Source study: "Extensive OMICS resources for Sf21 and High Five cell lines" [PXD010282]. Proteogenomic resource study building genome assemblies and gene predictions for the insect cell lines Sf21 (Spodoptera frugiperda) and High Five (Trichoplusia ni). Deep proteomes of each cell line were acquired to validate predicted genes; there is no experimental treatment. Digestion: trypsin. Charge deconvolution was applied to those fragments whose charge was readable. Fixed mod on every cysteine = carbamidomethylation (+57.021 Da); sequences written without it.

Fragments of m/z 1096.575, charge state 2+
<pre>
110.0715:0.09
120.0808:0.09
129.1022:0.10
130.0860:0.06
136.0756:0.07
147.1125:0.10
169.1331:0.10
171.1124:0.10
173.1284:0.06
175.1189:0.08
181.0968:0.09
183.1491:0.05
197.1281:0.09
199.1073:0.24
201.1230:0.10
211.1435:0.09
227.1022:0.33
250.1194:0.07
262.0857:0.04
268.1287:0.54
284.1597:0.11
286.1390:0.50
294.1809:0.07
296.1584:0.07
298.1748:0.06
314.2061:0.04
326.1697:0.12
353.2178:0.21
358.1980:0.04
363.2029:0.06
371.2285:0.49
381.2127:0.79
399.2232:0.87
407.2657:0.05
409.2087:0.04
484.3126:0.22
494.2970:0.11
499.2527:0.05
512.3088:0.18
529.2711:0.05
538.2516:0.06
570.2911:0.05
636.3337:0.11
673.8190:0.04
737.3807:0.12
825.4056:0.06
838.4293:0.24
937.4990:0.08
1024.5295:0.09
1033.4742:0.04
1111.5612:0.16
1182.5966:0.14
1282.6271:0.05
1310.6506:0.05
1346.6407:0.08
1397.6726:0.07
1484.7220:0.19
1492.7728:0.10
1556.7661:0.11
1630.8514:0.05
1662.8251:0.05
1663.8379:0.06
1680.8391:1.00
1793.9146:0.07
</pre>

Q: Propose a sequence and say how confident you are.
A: PTSIIPVSSQASSVTTGGDLFK
Match confidence: very strong, 99%

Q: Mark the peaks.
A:
120.0808,immonium F
129.1022,y1-H2O
130.0860,y1-NH3
147.1125,y1
169.1331,internal PV-CO
171.1124,a2
173.1284,internal SI-CO
181.0968,b2-H2O
183.1491,internal IP-CO
197.1281,internal PV
199.1073,b2
201.1230,internal SI
211.1435,internal IP
268.1287,b3-H2O
284.1597,internal PVS
286.1390,b3
294.1809,y2
314.2061,internal SII
371.2285,a4
381.2127,b4-H2O
399.2232,b4
407.2657,y3
484.3126,a5
494.2970,b5-H2O
499.2527,internal PVSSQ
512.3088,b5
570.2911,internal PVSSQA
636.3337,y6
737.3807,y7
838.4293,y8
937.4990,y9
1024.5295,y10
1111.5612,y11
1182.5966,y12
1310.6506,y13
1484.7220,y15
1662.8251,y17-H2O
1663.8379,y17-H2O iso1
1680.8391,y17
1793.9146,y18

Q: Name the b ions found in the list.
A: b2, b3, b4 and b5.

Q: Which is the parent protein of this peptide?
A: E3 SUMO-protein ligase RanBP2 (LOC118263103, A0A9R0EG43, Spodoptera frugiperda), residues 1802 to 1823; the same sequence is also encoded elsewhere (other genes: 1).

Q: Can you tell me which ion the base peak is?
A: The m/z 1680.8391 peak is y17, meaning the last 17 residues (PVSSQASSVTTGGDLFK), charge 1+.

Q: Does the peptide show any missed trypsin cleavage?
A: Count: 0.